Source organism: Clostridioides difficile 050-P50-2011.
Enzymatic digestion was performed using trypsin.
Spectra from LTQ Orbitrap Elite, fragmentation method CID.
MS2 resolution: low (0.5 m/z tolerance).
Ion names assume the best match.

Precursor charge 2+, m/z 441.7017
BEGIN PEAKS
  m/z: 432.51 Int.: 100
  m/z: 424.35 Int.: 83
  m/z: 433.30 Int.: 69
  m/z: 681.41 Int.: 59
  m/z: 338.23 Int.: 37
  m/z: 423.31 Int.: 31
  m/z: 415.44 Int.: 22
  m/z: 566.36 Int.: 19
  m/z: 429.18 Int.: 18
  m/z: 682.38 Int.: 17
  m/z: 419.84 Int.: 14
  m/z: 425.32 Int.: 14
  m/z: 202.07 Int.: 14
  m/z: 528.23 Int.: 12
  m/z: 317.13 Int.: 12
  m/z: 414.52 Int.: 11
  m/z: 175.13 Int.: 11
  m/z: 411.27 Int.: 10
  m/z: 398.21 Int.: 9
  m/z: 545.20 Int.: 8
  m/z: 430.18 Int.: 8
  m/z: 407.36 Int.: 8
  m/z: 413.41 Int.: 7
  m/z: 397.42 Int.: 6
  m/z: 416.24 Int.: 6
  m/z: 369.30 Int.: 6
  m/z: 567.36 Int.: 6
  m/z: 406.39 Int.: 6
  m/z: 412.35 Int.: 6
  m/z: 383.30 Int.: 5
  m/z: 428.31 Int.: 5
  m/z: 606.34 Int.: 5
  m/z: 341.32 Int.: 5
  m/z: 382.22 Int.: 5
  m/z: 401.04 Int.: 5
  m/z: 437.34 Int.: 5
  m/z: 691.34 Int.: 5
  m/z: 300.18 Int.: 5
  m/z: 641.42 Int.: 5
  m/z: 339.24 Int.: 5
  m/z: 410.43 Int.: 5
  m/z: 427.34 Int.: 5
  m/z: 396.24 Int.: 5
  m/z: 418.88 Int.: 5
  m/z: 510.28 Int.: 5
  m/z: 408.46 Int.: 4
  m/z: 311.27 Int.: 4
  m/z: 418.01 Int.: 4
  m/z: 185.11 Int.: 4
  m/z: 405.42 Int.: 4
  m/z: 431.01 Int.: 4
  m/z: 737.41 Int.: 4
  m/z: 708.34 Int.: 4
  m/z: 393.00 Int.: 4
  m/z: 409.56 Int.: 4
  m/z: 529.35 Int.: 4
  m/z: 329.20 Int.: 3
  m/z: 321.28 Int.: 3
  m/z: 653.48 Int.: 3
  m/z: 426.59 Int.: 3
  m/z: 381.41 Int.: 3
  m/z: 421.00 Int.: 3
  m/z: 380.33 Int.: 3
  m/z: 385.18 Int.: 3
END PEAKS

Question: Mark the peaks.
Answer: y(1) +R (175.13), y(2) +Y (338.23), y(3) +V (437.34), y(4) +E (566.36), y(5) +D (681.41), y(6) 2+ +N (398.21), b(2) +SN (202.07), b(3) +D (317.13), b(5) +EV (545.20), b(6) +Y (708.34), b(2)-NH3 (185.11), b(3)-NH3 (300.18), b(4)-NH3 (429.18), b(5)-NH3 (528.23), b(6)-NH3 (691.34), parent-H2O 2+ (432.51), b(5)-NH3 isotope (529.35), y(4) isotope (567.36), y(5) isotope (682.38)

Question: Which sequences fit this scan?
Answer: {"SNDEVYR": "almost certain"}

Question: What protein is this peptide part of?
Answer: Helicase (BN1095_1230021, A0A031W9T3), residues 427 to 433; number of other genes with the same peptide: 1.

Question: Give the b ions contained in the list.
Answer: b2, b3, b5 and b6.